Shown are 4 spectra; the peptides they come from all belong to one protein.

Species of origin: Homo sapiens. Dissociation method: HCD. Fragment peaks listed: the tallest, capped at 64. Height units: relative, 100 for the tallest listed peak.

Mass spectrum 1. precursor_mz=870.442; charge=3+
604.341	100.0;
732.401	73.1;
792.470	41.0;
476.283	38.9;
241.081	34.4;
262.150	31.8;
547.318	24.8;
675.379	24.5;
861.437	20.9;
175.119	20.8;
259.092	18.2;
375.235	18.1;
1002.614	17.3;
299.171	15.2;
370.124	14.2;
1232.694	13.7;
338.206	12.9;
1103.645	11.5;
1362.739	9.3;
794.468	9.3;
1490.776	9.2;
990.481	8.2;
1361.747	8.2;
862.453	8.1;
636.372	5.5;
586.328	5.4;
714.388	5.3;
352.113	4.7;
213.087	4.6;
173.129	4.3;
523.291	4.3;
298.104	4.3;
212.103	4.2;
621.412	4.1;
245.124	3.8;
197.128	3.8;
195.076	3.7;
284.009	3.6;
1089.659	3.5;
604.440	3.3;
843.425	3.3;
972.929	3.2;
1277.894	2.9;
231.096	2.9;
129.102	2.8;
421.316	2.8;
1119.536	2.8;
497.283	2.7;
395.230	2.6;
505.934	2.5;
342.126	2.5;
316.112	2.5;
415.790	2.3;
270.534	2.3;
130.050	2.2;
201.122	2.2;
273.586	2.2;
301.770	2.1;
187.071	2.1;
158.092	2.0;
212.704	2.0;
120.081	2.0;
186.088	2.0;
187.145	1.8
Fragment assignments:
- 158.092: y1-NH3
- 173.129: internal LS-CO
- 175.119: y1
- 186.088: internal GQ
- 187.071: internal EG
- 197.128: a2
- 201.122: internal LS
- 213.087: internal TE-H2O
- 231.096: internal TE
- 241.081: internal EE-H2O
- 245.124: y2-NH3
- 259.092: internal EE
- 262.150: y2
- 298.104: internal EEG-H2O
- 299.171: internal LGQ
- 316.112: internal EEG
- 338.206: b3
- 375.235: y3
- 395.230: b4
- 476.283: y4
- 523.291: b5
- 547.318: y5
- 586.328: y6-H2O
- 604.341: y6
- 636.372: b6
- 675.379: y7
- 714.388: y8-H2O
- 732.401: y8
- 792.470: b7
- 843.425: y9-H2O
- 861.437: y9
- 990.481: y10
- 1002.614: b9
- 1103.645: b10
- 1119.536: y11
- 1232.694: b11
- 1361.747: b12
- 1362.739: b12 13C
- 1490.776: b13
Interpretation: [-17.0265]-QILGQLRPLTEEEEEEGAGATLSR
Confidence: very high, 99%

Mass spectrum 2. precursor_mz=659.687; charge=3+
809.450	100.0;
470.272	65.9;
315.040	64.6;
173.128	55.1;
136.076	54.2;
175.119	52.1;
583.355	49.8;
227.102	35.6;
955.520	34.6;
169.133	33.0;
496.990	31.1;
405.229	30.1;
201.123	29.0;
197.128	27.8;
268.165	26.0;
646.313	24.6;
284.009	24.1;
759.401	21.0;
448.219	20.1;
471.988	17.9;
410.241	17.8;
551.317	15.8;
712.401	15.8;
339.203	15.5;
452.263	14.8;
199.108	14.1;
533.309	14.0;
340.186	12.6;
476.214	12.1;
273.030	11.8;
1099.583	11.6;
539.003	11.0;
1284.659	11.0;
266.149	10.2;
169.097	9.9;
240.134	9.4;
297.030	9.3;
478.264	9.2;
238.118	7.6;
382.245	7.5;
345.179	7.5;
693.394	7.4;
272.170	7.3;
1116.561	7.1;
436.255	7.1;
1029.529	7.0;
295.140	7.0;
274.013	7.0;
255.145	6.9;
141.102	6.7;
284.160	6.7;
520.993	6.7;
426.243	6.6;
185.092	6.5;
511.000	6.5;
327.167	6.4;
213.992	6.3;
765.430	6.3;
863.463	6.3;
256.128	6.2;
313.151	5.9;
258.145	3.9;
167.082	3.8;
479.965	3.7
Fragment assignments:
- 136.076: Imm-Y
- 175.119: y1
- 238.118: internal APS-H2O
- 240.134: b3
- 255.145: y2-NH3
- 256.128: internal APS
- 266.149: internal PSV-H2O
- 268.165: internal APV
- 272.170: y2
- 284.160: internal PSV
- 313.151: internal PASG
- 339.203: b4
- 340.186: internal PEL
- 382.245: a5
- 405.229: y7^2
- 410.241: b5
- 452.263: y4-H2O
- 470.272: y4
- 476.214: internal PASGY
- 551.317: internal PVAPSV
- 583.355: y5
- 693.394: b8
- 712.401: y6
- 809.450: y7
- 1029.529: y9
- 1116.561: y10
- 1284.659: y12
Interpretation: AAPVAPSVPASGYPELPTPR
Confidence: very high, 99%

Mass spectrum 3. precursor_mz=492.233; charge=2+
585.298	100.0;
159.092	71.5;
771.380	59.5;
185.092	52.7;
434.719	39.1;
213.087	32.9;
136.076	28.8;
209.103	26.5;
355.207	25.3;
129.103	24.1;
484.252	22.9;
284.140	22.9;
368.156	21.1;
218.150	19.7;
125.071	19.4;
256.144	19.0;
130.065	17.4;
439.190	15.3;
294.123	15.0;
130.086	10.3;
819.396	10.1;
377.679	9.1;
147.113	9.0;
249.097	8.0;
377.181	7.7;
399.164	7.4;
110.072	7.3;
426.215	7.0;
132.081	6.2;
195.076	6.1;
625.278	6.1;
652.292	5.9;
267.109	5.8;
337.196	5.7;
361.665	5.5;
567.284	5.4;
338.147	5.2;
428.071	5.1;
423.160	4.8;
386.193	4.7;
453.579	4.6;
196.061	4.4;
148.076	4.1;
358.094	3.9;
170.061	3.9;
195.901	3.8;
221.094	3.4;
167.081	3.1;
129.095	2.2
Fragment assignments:
- 110.072: Imm-H
- 129.103: y1-H2O
- 130.086: y1-NH3
- 147.113: y1
- 159.092: Imm-W
- 185.092: a2
- 195.076: b2-H2O
- 209.103: internal HA
- 213.087: b2
- 218.150: y2
- 249.097: internal EH-H2O
- 256.144: internal PW-CO
- 267.109: internal EH
- 284.140: internal PW
- 337.196: y3-H2O
- 338.147: internal EHA
- 355.207: y3
- 368.156: internal TEH
- 377.679: y6-NH3^2
- 386.193: y6^2
- 399.164: b3
- 434.719: y7^2
- 439.190: internal TEHA
- 484.252: y4
- 567.284: y5-H2O
- 585.298: y5
- 771.380: y6
Interpretation: DPWTEHAK
Confidence: very high, 99%

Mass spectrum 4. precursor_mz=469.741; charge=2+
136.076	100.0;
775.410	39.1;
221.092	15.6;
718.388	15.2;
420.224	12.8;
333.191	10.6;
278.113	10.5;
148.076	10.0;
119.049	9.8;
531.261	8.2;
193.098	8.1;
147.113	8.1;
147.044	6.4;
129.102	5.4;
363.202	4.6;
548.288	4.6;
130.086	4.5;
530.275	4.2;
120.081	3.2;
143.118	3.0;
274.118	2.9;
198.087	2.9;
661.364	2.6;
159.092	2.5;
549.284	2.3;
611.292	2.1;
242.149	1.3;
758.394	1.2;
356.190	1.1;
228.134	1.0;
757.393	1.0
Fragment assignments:
- 129.102: y1-H2O
- 130.086: y1-NH3
- 136.076: Imm-Y
- 147.113: y1
- 159.092: Imm-W
- 193.098: a2
- 221.092: b2
- 228.134: internal GGL
- 242.149: internal LQ
- 274.118: internal SW
- 278.113: b3
- 333.191: y2
- 356.190: internal GGLQ
- 420.224: y3
- 530.275: y4-H2O
- 531.261: y4-NH3
- 548.288: y4
- 661.364: y5
- 718.388: y6
- 757.393: y7-H2O
- 775.410: y7
Interpretation: YGGLQSWK
Confidence: very high, 99%

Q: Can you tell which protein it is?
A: Baculoviral IAP repeat-containing protein 7 (BIRC7, Q96CA5).

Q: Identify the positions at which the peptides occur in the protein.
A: QILGQLRPLTEEEEEEGAGATLSR (54-77), YGGLQSWK (128-135), DPWTEHAK (139-146), AAPVAPSVPASGYPELPTPR (186-205).

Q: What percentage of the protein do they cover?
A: The covered part amounts to 60 of 298 residues (20%).